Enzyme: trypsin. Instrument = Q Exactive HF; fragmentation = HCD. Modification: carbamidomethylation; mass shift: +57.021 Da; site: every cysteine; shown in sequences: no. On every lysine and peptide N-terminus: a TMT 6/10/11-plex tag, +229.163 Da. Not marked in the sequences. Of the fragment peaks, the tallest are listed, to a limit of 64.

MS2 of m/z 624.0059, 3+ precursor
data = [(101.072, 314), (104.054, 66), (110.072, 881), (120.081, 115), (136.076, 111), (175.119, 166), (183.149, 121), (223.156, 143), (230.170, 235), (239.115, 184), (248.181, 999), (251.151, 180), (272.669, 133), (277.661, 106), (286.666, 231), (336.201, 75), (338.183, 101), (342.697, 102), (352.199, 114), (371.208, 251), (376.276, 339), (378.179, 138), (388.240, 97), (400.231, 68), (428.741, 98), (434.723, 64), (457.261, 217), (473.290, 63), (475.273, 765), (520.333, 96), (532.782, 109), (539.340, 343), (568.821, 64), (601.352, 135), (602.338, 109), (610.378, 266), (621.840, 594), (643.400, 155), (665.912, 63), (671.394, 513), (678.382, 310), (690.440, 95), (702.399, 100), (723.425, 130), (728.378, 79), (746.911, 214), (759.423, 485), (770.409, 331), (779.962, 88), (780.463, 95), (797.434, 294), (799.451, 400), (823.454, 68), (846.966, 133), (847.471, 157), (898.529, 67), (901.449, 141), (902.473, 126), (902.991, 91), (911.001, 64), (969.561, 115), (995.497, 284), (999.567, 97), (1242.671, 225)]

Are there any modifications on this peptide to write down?
Nope.

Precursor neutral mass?
1868.996 Da, which is the difference m/z − 1.00728 multiplied by 3.

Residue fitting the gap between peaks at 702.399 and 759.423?
The distance between the peaks is 57.024, which fits the residue mass of glycine (G), 57.021.

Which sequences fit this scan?
TAAQTGPLMCAYK
Posterior probability: 0.99

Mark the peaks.
m/z 101.072: immonium Q
m/z 104.054: immonium M
m/z 136.076: immonium Y
m/z 230.170: whole tag
m/z 376.276: y1
m/z 473.290: b3
m/z 539.340: y2
m/z 601.352: b4
m/z 610.378: y3
m/z 702.399: b5
m/z 759.423: b6
m/z 770.409: y4
m/z 901.449: y5
m/z 969.561: b8

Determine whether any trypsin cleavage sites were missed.
Missed sites: 0.

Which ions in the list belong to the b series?
b3, b4, b5, b6 and b8.

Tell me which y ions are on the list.
y1, y2, y3, y4 and y5.

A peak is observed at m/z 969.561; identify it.
m/z 969.561 is due to b8, that is, the first 8 residues (TAAQTGPL), charge 1+.